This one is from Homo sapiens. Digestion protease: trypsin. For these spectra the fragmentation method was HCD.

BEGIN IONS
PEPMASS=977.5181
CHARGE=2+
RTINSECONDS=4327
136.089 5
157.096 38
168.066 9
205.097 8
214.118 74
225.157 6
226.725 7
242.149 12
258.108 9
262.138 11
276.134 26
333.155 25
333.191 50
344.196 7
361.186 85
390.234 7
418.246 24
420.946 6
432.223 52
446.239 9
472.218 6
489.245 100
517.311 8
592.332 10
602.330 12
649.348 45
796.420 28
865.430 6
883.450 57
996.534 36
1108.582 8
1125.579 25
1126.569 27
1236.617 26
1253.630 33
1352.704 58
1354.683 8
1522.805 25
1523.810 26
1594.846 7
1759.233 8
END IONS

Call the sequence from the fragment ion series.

The precursor at m/z 977.5181 with charge 2+ has a neutral mass of 1953.022 Da.

The y-ion series, read from the C-terminus, with a start of 19.018 (water plus a proton):
y2 262.138: +243.120 = perhaps D + K, or G + W, or R + S (order unknown)
y3 390.234: +128.096 = K
y5 592.332: +202.098 = perhaps T + T
y6 649.348: +57.016 = G
y7 796.420: +147.072 = F
y8 883.450: +87.030 = S
y9 996.534: +113.084 = L/I
y10 1125.579: +129.045 = E
y11 1253.630: +128.051 = Q
y12 1352.704: +99.074 = V
y14 1522.805: +170.101 = perhaps A + V, or G + L/I (order unknown)
MH+ exceeds the last y ion by 431.22, corresponding to an unresolved gap

b series | from N-terminus | start H+ (1.007):
b ion 157.096: +156.089 = perhaps R, or G + V (order unknown)
b ion 214.118: +57.022 = G
b ion 361.186: +147.068 = F
b ion 432.223: +71.037 = A
b ion 489.245: +57.022 = G
b ion 602.330: +113.085 = L/I

From these steps alone: {156.089}GFAGLVQELSFG{202.098}K{243.120}. L is written for L/I.

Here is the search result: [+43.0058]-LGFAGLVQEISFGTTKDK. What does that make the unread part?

- [+43.0058]-L: calculated 156.090, observed 156.089
- TT: calculated 202.095, observed 202.098
- DK: calculated 243.122, observed 243.120
Total: 1953.021 Da calculated, 1953.022 Da from the precursor.

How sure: near certain, 99%
Ion assignments:
- y2, 262.138
- y3, 390.234
- y5, 592.332
- y6, 649.348
- y7, 796.420
- y8, 883.450
- y9, 996.534
- y10, 1125.579
- y11, 1253.630
- y12, 1352.704
- y14, 1522.805
- b1, 157.096
- b2, 214.118
- b3, 361.186
- b4, 432.223
- b5, 489.245
- b6, 602.330
- y8-H2O, 865.430
- y11-NH3, 1236.617
- a3, 333.191
- int. GF, 205.097
- int. AGL, 242.149
- int. QE, 258.108
- int. GFA, 276.134
- int. GFAG, 333.155
- y14 M+1, 1523.810